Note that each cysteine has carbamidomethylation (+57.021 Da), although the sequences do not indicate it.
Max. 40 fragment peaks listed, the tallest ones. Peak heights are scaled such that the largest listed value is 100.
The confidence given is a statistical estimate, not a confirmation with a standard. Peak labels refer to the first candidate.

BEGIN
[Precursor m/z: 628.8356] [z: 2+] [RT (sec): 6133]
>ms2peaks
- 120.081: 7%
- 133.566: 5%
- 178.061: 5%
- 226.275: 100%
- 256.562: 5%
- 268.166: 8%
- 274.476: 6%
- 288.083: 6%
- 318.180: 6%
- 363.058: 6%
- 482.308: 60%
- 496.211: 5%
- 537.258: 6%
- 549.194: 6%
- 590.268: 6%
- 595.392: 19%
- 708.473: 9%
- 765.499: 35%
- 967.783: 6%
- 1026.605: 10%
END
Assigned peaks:
y4: 482.308
y5 +I: 595.392
y6 +L: 708.473
y7 +G: 765.499
y10 +GGF: 1026.605
b3 +DDG: 288.083
b6 +GFG: 549.194
int FGL: 318.180
F immonium: 120.081
Candidate: DDGGFGLIPPLR (99%)
Monoisotopic mass: 1255.6561 Da; Intensity explained: 50%; Bond coverage: 6 of 11; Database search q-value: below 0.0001; From protein: MI domain-containing protein (CHLRE_12g529950v5, A0A2K3D4R1); Protein positions: 359-370; Taxon: Chlamydomonas reinhardtii; Precursor neutral mass: 1255.657 Da; Order not shown by the fragments: G4-F5, P9-R12

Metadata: Species listed for the study: Synechocystis sp. PCC 6803 and Chlamydomonas reinhardtii. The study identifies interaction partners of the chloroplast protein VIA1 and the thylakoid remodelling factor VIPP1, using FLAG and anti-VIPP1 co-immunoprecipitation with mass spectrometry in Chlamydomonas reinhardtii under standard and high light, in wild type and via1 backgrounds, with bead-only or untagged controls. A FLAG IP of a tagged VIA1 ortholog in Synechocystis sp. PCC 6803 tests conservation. Experimental condition: extract: co-immunoprecipitation eluate, in-gel trypsin digest. Proteolysis: trypsin. MS2 fragmentation method: HCD.